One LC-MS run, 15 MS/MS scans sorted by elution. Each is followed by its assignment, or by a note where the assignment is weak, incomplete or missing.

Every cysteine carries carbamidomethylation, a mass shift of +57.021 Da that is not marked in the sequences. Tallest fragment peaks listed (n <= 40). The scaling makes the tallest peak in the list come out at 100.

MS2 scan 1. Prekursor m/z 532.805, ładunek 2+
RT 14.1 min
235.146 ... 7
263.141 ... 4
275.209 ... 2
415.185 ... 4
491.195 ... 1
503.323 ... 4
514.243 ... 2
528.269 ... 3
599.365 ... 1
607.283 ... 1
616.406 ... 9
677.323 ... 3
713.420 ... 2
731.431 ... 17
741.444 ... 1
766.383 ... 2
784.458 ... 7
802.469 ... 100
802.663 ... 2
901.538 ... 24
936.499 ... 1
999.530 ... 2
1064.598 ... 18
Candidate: YVADIDLKK
Conf.: very high
Identified fragments:
- 235.146: a2
- 263.141: b2
- 275.209: y2
- 415.185: ADID internal
- 503.323: y4
- 616.406: y5
- 677.323: b6
- 713.420: y6-H2O
- 731.431: y6
- 784.458: y7-H2O
- 802.469: y7
- 901.538: y8
- 1064.598: prec

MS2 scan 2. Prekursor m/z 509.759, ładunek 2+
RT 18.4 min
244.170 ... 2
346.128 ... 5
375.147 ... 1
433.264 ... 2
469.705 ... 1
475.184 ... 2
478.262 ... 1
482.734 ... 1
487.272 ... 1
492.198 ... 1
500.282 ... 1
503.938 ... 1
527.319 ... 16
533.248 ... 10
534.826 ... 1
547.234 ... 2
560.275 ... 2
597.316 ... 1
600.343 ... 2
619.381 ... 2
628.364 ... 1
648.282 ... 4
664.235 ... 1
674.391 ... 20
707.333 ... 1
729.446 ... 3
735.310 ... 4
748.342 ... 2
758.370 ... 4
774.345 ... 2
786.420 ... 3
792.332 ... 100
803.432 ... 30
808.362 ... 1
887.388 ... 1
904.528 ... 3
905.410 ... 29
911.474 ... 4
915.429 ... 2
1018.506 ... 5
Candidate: IIGSDWGDR
Conf.: moderate
Identified fragments:
- 533.248: y4
- 648.282: y5
- 735.310: y6
- 792.332: y7
- 887.388: y8-H2O
- 905.410: y8
- 1018.506: prec

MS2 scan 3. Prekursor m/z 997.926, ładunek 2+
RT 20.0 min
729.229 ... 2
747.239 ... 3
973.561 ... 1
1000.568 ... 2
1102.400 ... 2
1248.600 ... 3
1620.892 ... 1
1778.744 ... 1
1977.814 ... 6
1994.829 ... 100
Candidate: SEDGNDEPEEENQSFLR
Conf.: low
Identified fragments:
- 729.229: b7-H2O
- 747.239: b7
- 1102.400: b10
- 1248.600: y10
- 1778.744: y15
- 1994.829: prec

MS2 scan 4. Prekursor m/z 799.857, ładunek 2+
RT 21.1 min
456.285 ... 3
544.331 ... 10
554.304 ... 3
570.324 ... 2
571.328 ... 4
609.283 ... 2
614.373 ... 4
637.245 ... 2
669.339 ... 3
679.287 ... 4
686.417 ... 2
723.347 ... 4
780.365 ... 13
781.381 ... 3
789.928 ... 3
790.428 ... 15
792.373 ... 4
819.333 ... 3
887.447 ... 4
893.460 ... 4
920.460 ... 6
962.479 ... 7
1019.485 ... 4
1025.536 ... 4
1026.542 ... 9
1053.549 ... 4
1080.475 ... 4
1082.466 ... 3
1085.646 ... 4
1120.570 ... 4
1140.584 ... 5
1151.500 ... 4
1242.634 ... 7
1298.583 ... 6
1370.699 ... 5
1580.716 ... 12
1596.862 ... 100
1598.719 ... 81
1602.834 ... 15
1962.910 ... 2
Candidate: NSVFACQLGTDSDGK
Conf.: high
Identified fragments:
- 679.287: b6
- 792.373: y8
- 1151.500: y11
- 1598.719: prec

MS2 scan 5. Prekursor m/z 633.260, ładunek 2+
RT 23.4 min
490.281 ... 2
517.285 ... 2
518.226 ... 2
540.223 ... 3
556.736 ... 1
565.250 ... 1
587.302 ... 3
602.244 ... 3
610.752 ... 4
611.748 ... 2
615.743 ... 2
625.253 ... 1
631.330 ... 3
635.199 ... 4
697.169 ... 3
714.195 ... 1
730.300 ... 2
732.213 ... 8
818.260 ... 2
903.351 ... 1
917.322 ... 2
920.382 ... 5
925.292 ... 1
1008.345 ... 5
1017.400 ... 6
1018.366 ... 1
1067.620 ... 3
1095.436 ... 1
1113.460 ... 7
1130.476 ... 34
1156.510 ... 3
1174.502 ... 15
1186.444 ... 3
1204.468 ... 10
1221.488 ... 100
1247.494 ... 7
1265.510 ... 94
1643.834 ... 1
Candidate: no peptide assigned

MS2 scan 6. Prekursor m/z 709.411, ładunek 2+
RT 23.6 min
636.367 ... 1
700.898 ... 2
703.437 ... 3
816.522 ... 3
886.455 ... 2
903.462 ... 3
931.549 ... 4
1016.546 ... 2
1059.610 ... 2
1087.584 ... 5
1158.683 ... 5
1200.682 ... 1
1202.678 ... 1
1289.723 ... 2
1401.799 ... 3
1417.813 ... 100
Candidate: KMVQDLSTIAIAK
Conf.: very high
Identified fragments:
- 700.898: prec-NH3++
- 703.437: y7
- 816.522: y8
- 903.462: b8
- 931.549: y9
- 1016.546: b9
- 1059.610: y10
- 1087.584: b10
- 1158.683: y11
- 1200.682: b11
- 1289.723: y12
- 1417.813: prec

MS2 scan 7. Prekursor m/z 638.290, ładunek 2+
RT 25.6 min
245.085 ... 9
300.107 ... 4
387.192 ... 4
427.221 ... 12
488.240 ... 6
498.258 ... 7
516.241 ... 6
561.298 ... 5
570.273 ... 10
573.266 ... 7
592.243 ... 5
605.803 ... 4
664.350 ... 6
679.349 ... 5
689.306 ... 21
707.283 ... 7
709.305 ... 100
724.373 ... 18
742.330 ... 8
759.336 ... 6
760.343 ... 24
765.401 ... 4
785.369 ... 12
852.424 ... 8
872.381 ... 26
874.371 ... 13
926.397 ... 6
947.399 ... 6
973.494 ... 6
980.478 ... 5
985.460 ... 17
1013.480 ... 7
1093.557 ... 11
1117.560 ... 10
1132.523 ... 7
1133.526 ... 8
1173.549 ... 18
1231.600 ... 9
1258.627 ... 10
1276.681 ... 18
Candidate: SEIGEAPTLDED
Conf.: very high
Identified fragments:
- 387.192: b4
- 488.240: a5
- 516.241: b5
- 592.243: y5
- 689.306: y6
- 742.330: y7-H2O
- 760.343: y7
- 785.369: b8
- 1013.480: b10

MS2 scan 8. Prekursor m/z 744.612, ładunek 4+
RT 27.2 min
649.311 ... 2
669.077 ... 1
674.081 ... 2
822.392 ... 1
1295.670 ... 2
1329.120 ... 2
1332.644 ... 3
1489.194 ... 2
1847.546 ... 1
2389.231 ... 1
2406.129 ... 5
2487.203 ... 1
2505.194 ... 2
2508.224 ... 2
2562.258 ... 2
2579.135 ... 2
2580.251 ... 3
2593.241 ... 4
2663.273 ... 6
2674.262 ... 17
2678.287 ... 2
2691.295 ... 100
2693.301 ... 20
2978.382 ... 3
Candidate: unidentified

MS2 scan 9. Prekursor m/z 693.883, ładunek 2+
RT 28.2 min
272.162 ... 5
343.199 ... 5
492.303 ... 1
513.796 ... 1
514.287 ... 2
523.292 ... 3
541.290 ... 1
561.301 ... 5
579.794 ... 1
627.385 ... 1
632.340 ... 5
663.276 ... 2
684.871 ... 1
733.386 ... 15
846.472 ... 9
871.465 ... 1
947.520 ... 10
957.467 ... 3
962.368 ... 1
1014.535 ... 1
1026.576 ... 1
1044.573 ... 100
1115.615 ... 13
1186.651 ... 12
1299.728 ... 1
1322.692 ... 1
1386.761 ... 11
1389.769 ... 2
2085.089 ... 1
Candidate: SIAAPTITASLDAR
Conf.: very high
Identified fragments:
- 272.162: b3
- 343.199: b4
- 523.292: b6-H2O
- 561.301: y5
- 632.340: y6
- 733.386: y7
- 846.472: y8
- 947.520: y9
- 1044.573: y10
- 1115.615: y11
- 1186.651: y12
- 1299.728: y13
- 1386.761: prec

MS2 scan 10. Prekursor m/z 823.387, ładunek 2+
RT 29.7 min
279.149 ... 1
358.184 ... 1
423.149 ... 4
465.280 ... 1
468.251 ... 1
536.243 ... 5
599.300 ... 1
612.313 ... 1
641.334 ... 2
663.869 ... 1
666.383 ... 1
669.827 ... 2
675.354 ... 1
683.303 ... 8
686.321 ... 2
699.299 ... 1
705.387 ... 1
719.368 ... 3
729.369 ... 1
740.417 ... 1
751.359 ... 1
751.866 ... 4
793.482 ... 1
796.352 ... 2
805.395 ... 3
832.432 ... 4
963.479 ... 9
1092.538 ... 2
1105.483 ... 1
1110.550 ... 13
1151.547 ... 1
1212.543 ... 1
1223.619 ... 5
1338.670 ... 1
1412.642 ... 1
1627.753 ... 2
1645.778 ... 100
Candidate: GSYDLFMINHYASK
Conf.: very high
Identified fragments:
- 423.149: b4
- 468.251: y4
- 536.243: b5
- 612.313: y10++
- 669.827: y11++
- 683.303: b6
- 751.359: y12++
- 832.432: y7
- 963.479: y8
- 1092.538: y9-H2O
- 1110.550: y9
- 1223.619: y10
- 1338.670: y11
- 1412.642: b12
- 1645.778: prec

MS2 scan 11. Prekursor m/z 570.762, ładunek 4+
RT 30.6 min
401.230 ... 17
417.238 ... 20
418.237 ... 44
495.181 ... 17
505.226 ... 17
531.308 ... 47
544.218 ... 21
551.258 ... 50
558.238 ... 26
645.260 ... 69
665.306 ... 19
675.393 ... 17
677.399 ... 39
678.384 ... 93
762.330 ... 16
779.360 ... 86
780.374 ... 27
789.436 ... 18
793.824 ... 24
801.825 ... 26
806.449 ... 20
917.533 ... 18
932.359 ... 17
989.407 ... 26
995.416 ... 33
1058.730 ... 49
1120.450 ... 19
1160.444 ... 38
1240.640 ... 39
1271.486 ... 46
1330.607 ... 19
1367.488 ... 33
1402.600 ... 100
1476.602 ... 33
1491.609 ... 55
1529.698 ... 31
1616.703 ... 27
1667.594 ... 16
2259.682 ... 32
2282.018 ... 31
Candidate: no confident match

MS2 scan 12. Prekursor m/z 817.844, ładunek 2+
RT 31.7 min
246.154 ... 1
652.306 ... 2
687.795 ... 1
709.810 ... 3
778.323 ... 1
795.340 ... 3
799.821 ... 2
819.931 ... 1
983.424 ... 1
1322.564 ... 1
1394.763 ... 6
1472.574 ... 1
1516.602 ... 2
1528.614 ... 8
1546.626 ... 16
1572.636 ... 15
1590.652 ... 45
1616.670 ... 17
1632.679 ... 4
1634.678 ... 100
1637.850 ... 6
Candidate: unidentified

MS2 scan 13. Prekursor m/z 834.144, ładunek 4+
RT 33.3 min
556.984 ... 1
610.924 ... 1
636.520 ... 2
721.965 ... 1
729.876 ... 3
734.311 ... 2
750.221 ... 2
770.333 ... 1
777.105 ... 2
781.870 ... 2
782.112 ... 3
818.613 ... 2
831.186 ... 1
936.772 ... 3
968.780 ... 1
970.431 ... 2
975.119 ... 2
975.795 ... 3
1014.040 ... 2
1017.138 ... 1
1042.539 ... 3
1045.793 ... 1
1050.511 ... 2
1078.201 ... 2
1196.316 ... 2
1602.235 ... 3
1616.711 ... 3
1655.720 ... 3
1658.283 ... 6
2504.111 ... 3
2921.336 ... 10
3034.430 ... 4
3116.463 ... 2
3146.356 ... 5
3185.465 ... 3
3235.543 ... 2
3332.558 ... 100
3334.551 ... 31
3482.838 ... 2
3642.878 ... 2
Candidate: none found

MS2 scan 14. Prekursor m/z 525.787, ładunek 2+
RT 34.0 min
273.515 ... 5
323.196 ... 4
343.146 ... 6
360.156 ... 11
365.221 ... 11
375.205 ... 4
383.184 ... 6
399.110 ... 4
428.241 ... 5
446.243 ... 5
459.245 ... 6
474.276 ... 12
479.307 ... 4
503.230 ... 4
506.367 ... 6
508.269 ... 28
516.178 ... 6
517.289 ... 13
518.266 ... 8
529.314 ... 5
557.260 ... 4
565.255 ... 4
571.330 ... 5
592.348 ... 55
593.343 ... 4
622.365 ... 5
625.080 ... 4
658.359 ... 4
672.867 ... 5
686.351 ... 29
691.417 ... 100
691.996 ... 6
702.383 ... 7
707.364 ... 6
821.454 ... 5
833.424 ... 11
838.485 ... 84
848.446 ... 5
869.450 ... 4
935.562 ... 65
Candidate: DPFVNIFAK
Conf.: very high
Identified fragments:
- 360.156: b3
- 365.221: y3
- 375.205: NIF internal
- 446.243: NIFA internal
- 474.276: FVNI internal
- 571.330: PFVNI internal
- 592.348: y5
- 658.359: a6
- 686.351: b6
- 691.417: y6
- 821.454: y7-NH3
- 833.424: b7
- 838.485: y7

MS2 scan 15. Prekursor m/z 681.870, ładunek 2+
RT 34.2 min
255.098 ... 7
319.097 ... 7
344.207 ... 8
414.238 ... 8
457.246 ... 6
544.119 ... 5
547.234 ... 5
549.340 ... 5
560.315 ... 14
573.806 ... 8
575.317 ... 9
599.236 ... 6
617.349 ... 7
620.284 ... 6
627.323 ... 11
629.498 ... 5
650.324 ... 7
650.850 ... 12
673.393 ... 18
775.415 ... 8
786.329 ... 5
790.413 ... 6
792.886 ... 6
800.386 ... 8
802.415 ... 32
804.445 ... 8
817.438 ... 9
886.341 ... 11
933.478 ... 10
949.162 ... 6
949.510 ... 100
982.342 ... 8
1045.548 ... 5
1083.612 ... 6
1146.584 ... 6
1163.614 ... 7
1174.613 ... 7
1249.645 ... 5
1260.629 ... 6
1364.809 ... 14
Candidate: LSNVFELVENAK
Conf.: high
Identified fragments:
- 414.238: b4
- 560.315: y5
- 673.393: y6
- 802.415: y7
- 949.510: y8
- 1249.645: y11

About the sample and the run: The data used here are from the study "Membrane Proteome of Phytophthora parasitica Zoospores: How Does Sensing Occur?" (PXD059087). Sample source (organism): Phytophthora nicotianae. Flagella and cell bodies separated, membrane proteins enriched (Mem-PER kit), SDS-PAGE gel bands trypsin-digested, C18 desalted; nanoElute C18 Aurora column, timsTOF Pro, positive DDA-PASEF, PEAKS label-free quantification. Experimental condition: material: zoospore flagella membrane fraction; time: zoospore stage; medium: V8 liquid medium, then 2% water agar for 7 days, zoospores released in water; extract: membrane-enriched (Mem-PER), SDS-PAGE gel band in-gel tryptic digest. Peptides were produced with trypsin as the protease. These spectra were measured on timsTOF Pro.